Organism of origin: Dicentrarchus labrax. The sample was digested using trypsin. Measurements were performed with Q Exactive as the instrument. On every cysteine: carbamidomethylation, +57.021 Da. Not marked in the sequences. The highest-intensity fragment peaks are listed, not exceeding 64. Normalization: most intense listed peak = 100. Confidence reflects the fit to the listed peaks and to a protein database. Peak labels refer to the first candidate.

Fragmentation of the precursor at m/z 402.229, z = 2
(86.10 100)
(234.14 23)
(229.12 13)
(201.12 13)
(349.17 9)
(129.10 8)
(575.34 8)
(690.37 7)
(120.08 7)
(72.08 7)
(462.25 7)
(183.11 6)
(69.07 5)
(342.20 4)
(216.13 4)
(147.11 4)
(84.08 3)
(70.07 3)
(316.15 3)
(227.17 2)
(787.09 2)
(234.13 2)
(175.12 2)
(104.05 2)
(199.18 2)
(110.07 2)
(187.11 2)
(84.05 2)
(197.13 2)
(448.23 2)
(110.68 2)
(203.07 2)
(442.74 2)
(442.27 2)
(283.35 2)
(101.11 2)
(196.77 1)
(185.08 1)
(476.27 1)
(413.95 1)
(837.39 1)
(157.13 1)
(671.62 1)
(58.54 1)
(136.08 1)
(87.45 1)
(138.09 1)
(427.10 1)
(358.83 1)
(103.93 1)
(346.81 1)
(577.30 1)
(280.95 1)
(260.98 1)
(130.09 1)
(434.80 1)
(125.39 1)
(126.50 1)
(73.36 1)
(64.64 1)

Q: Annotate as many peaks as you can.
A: imm(K-NH3) = 84.08, imm(L/I) = 86.10, imm(K) = 101.11, y1-H2O = 129.10, y1-NH3 = 130.09, y1 = 147.11, LL-CO internal = 199.18, a2 = 201.12, DS internal = 203.07, y2-H2O = 216.13, LL internal = 227.17, b2 = 229.12, y2 = 234.14, LDS internal = 316.15, b3 = 342.20, y3 = 349.17, y4 = 462.25, y5 = 575.34, y6 = 690.37

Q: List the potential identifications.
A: IDLLDSK - 98%

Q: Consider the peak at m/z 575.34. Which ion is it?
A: The signal at m/z 575.34 is annotated y5: the last 5 residues (LLDSK), charge 1+.

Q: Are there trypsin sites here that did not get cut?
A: Zero.

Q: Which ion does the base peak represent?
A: That's imm(L/I) at m/z 86.10, in other words the immonium ion of leucine or isoleucine.